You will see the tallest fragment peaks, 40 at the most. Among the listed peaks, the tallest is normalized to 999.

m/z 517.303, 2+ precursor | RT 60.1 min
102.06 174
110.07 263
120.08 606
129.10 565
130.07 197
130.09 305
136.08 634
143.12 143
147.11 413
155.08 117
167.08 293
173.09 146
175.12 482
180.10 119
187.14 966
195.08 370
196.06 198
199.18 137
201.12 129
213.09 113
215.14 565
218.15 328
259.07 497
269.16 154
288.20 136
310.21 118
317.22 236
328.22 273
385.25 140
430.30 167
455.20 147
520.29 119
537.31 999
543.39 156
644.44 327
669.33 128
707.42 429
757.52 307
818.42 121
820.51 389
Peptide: EM(+15.99)ITLLVAK
Estimated confidence: 0.99
Close rivals: none
Theoretical neutral mass: 1032.5889 Da
Intensity explained: 34%
Observed mass: 1032.591 Da
Annotated peaks: y1 at 147.11, y2 at 218.15, y3 at 317.22, y4 at 430.30, y5 at 543.39, y6 at 644.44, y7 at 757.52, y1-H2O at 129.10, y1-NH3 at 130.09, y2-NH3 at 201.12, b2-CH4SO at 213.09, b2-H2O at 259.07, a1 at 102.06, internal ITL-H2O at 310.21, internal ITL at 328.22

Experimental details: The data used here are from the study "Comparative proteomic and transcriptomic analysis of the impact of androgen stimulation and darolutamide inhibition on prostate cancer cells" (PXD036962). Organism: Homo sapiens. Experimental condition: strain: VCaP; material: prostate cancer cell line. The protease here was trypsin. Setup: Q Exactive Plus, HCD.